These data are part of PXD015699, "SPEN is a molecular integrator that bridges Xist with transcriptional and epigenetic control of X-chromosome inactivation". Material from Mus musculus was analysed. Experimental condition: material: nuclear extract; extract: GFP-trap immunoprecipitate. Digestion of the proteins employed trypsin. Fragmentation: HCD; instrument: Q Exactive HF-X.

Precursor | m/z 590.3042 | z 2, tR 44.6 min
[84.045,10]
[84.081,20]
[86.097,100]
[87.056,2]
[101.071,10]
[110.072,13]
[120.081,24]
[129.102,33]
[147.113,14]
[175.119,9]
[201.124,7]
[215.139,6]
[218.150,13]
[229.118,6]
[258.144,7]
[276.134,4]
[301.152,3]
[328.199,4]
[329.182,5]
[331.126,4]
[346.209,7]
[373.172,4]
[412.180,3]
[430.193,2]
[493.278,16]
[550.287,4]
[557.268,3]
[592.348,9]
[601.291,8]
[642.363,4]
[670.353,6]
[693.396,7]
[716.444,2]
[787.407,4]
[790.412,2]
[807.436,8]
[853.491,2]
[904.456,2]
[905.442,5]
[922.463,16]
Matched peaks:
147.113 → y1 +K
218.150 → y2 +A
346.209 → y3 +Q
493.278 → y4 +F
592.348 → y5 +V
693.396 → y6 +T
807.436 → y7 +N
922.463 → y8 +D
258.144 → b3 +SGI
373.172 → b4 +D
129.102 → y1-H2O
201.124 → y2-NH3
328.199 → y3-H2O
329.182 → y3-NH3
790.412 → y7-NH3
904.456 → y8-H2O
905.442 → y8-NH3
229.118 → internal ID
276.134 → internal FQ
331.126 → internal DNT
430.193 → internal DNTV
84.045 → Imm-Q-NH3
84.081 → Imm-K-NH3
86.097 → Imm-L/I
87.056 → Imm-N
101.071 → Imm-Q
120.081 → Imm-F
Plausible peptides:
  SGIDNTVFQAK, probability 0.99
Modifications: none | Molecular formula: C51H82N14O18 | Bonds covered: 8 of 10 | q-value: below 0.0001